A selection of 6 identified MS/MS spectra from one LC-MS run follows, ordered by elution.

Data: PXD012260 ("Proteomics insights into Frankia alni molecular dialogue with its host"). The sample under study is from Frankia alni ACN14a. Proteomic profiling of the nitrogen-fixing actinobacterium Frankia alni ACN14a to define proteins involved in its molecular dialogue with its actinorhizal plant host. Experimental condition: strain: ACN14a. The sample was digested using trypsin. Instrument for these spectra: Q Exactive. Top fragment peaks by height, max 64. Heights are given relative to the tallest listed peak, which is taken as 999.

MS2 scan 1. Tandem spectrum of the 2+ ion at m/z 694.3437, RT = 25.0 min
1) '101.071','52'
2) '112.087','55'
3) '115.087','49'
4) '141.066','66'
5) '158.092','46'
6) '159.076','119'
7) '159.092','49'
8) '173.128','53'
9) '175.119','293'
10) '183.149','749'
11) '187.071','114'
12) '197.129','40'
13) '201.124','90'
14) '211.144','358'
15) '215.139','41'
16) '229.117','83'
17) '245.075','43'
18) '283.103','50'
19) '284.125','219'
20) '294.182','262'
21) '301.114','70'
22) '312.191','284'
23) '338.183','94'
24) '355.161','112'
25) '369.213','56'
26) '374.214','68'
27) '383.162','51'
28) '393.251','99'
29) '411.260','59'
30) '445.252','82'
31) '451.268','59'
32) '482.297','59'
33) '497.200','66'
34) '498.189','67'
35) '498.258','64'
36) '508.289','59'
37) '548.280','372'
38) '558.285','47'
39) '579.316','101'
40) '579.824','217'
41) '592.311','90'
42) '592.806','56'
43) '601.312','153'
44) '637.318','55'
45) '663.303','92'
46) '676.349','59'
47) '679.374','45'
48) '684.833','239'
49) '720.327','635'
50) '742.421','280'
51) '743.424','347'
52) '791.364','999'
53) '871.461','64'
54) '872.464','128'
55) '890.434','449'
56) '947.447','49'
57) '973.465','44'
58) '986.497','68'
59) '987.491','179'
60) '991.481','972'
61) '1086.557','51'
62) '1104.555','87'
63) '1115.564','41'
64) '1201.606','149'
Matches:
1. GEPITVAGDGSQTR - 0.99
Modified residues: none
Precursor mass error: -0.8 ppm
Backbone bonds with an ion: 9 of 13
Identified fragments: y1 175.12, y5 548.28, y6 663.30, y7 720.33, y8 791.36, y9 890.43, y10 991.48, y11 1104.56, y12++ 601.31, b2 187.07, b3 284.13, b5 498.26, y1-NH3 158.09, y10-H2O 973.47, y11-H2O 1086.56, y12-H2O++ 592.31, b6-H2O 579.32, a2 159.08, internal TV-CO 173.13, internal PI-CO 183.15, internal IT-H2O 197.13, internal TV 201.12, internal PI 211.14, internal IT 215.14, internal PIT-H2O 294.18, internal AGDG 301.11, internal PIT 312.19, internal PITV 411.26, internal PITVA 482.30, Imm-Q 101.07, Imm-R-NH3 112.09

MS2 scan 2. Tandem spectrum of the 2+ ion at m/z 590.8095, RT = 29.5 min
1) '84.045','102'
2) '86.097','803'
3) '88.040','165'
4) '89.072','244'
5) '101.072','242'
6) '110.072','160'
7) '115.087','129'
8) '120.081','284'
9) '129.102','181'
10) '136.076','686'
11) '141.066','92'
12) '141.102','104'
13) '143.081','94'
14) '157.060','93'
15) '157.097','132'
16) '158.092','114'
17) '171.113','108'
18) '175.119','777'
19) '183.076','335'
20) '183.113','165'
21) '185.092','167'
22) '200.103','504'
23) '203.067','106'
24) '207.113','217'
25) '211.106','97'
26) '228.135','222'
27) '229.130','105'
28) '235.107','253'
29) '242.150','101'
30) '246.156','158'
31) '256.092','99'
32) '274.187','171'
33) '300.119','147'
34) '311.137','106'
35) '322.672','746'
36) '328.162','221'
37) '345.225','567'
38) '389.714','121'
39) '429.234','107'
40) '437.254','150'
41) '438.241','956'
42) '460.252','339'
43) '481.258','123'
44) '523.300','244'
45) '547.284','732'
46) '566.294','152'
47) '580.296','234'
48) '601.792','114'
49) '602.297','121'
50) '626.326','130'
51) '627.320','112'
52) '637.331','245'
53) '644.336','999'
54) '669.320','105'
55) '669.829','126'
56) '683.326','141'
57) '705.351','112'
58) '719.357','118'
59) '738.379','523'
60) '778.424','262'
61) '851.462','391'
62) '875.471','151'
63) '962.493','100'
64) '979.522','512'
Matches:
1. SFAPPGTPPPGR - 0.99
Modified residues: none
Precursor mass error: +0.7 ppm
Backbone bonds with an ion: 5 of 11
Identified fragments: y1 175.12, y5 523.30, y8 778.42, y8++ 389.71, y9 875.47, y9++ 438.24, b2 235.11, y1-NH3 158.09, y9-H2O++ 429.23, a2 207.11, internal PPGTPP 547.28, Imm-F 120.08

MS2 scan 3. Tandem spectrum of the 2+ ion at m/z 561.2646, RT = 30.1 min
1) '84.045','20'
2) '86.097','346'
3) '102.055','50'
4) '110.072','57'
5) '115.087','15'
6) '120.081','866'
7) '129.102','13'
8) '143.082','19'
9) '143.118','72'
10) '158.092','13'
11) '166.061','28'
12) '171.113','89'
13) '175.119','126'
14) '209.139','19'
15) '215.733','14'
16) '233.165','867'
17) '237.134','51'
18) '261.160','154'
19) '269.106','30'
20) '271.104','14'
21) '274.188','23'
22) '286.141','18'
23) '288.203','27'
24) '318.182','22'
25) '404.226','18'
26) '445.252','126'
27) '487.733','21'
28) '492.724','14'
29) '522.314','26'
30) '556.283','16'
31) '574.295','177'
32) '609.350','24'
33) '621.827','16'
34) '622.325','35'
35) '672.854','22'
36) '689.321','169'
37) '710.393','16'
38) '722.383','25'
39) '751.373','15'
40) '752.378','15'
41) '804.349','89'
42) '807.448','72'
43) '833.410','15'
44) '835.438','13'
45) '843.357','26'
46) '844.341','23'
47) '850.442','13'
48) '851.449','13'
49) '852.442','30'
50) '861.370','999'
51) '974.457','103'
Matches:
1. FLGDDEGNVR - 0.99
Modified residues: none
Precursor mass error: -0.2 ppm
Backbone bonds with an ion: 8 of 9
Identified fragments: y1 175.12, y2 274.19, y4 445.25, y5 574.30, y6 689.32, y7 804.35, y8 861.37, y9 974.46, y9++ 487.73, b2 261.16, b3 318.18, y1-NH3 158.09, y5-H2O 556.28, y8-H2O 843.36, y8-NH3 844.34, a2 233.17, internal LG-CO 143.12, internal LG 171.11, internal LGD 286.14, Imm-E-H2O 84.05, Imm-L/I 86.10, Imm-E 102.06, Imm-F 120.08

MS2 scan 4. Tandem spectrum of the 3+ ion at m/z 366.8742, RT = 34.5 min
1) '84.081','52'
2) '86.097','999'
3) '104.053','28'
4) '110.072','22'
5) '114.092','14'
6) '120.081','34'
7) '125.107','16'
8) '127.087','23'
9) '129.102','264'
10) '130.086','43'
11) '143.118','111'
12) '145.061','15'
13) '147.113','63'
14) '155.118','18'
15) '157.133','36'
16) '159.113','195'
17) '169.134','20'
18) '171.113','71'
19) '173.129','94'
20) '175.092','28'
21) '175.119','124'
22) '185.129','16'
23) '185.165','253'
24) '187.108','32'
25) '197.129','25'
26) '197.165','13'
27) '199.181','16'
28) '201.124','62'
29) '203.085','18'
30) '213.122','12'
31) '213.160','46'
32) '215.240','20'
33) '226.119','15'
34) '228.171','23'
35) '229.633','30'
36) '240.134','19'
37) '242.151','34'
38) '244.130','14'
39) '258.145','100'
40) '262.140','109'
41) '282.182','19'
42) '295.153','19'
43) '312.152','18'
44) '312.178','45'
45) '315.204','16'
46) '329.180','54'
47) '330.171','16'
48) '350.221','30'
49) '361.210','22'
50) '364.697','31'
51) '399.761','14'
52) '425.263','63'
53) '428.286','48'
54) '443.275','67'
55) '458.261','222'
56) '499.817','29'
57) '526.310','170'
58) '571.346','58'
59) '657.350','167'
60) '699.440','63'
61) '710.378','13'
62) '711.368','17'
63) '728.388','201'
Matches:
1. LSGLAMTLHR - 0.99
Modified residues: none
Precursor mass error: -0.7 ppm
Backbone bonds with an ion: 8 of 9
Identified fragments: y1 175.12, y2 312.18, y3 425.26, y4 526.31, y5 657.35, y5++ 329.18, y6 728.39, y6++ 364.70, b2 201.12, b3 258.15, y2-NH3 295.15, y6-H2O 710.38, y6-NH3 711.37, b3-H2O 240.13, a2 173.13, internal GL-CO 143.12, internal SG 145.06, internal LA-CO 157.13, internal GL 171.11, internal AM-CO 175.09, internal LA 185.13, internal AM 203.09, internal GLA 242.15, Imm-L/I 86.10, Imm-M 104.05, Imm-H 110.07
Likely co-fragmented peptide: VISVKIPVDK/3 at m/z 366.57, with y1 147.11, b2 213.16, y2 262.14, y3 361.21, y4 458.26, y5 571.35, y6 699.44

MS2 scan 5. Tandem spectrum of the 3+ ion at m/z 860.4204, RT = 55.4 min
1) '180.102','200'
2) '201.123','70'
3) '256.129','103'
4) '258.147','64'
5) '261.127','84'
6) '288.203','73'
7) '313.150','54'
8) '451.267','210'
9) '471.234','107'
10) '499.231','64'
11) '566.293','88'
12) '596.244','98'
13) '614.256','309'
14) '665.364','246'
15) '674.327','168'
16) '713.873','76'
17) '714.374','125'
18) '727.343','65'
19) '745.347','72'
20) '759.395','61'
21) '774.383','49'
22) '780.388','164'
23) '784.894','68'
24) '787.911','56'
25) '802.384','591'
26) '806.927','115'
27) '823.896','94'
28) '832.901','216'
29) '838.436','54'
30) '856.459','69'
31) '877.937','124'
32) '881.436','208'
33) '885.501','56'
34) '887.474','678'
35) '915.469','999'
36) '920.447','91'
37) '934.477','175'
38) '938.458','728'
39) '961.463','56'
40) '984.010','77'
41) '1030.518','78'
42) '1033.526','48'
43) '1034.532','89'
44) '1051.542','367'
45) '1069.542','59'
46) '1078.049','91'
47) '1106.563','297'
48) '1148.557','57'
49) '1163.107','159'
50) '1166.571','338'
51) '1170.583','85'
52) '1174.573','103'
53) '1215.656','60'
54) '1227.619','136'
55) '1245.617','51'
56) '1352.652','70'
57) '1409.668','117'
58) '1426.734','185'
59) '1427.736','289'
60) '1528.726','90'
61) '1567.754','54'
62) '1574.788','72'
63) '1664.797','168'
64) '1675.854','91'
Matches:
1. TRWTEQIPGTGWDLGTDVDYLR - 0.99
Modified residues: none
Precursor mass error: -2.3 ppm
Backbone bonds with an ion: 16 of 21
Identified fragments: y2 288.20, y3 451.27, y4 566.29, y5 665.36, y6 780.39, y7 881.44, y8 938.46, y9 1051.54, y10 1166.57, y11 1352.65, y12 1409.67, y14 1567.75, y15 1664.80, y15++ 832.90, b5 674.33, b6 802.38, b7 915.47, b9 1069.54, b10 1170.58, b11 1227.62, b13 1528.73, y8-H2O 920.45, y9-H2O 1033.53, y10-H2O 1148.56, y15-H2O++ 823.90, a7 887.47, internal PGT 256.13, internal PGTG 313.15, internal PGTGW 499.23, internal PGTGWD 614.26

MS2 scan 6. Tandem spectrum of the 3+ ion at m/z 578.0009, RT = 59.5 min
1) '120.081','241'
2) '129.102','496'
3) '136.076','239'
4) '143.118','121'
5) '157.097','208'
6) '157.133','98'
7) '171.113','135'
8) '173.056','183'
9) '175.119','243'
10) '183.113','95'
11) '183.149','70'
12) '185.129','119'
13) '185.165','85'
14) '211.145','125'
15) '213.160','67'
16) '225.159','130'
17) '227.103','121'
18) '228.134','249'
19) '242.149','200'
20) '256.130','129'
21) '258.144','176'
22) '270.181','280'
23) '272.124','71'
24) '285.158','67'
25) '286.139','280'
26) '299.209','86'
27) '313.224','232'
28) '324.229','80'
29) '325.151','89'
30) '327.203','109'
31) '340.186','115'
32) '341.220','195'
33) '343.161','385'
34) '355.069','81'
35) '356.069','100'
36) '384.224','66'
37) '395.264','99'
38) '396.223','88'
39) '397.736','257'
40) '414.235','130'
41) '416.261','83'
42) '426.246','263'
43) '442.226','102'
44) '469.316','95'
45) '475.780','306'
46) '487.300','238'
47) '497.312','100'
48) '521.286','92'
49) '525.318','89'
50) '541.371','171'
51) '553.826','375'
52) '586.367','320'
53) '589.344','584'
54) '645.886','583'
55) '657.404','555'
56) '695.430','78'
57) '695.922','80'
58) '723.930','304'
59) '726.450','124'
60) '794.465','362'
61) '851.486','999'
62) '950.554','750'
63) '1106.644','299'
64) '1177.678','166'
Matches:
1. DGLGVLAGVVGHAVAQLR - 0.99
Modified residues: none
Precursor mass error: +1.0 ppm
Backbone bonds with an ion: 15 of 17
Identified fragments: y1 175.12, y3 416.26, y4 487.30, y5 586.37, y6 657.40, y7 794.47, y7++ 397.74, y8 851.49, y8++ 426.25, y9 950.55, y9++ 475.78, y10++ 525.32, y11 1106.64, y11++ 553.83, y12 1177.68, y12++ 589.34, y13++ 645.89, y15++ 723.93, b2 173.06, b3 286.14, b4 343.16, b5 442.23, b4-H2O 325.15, a3 258.14, a5 414.24, internal GV-CO 129.10, internal GL-CO 143.12, internal GV 157.10, internal LA-CO 157.13, internal GL 171.11, internal LA 185.13, internal VL-CO 185.17, internal VL 213.16, internal GLG 228.13, internal QL 242.15, internal LGV 270.18, internal GLGV 327.20, internal GVLA 341.22